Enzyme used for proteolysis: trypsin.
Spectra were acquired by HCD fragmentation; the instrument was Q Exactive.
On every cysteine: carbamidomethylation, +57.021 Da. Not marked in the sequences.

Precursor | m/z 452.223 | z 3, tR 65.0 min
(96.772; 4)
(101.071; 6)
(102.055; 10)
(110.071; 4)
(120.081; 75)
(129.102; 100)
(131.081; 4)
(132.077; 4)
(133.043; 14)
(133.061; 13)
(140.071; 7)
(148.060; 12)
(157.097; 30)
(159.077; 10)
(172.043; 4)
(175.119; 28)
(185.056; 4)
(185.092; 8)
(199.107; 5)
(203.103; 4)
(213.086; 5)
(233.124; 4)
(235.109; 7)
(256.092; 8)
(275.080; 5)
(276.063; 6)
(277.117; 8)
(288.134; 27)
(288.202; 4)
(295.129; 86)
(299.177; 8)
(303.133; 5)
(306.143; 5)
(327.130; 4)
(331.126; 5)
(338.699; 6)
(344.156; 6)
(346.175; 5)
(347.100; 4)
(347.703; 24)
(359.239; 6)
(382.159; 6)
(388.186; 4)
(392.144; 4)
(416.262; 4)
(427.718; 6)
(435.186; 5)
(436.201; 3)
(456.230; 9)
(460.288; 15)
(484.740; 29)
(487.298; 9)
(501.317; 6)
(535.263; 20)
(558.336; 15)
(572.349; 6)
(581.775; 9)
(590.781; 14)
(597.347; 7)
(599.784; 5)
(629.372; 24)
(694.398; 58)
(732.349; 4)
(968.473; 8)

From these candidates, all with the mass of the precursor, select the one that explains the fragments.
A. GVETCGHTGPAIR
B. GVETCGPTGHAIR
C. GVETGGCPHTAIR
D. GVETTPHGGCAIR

C (GVETGGCPHTAIR). How many b and y ions does each candidate match? 9 for A, 9 for B, 15 for C and 9 for D.

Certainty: 0.99
Fragment annotation:
imm. E: 102.06
imm. H: 110.07
a2: 129.10
internal TG-CO: 131.08
imm. C(cam): 133.04
b2: 157.10
internal TG: 159.08
y1: 175.12
internal GGC: 275.08
y2: 288.20
y5++: 299.18
y6-H2O++: 338.70
y6++: 347.70
y3: 359.24
y7++: 427.72
y8++: 456.23
y4: 460.29
y9++: 484.74
y10++: 535.26
y5: 597.35
y11++: 599.78
y6: 694.40
y9: 968.47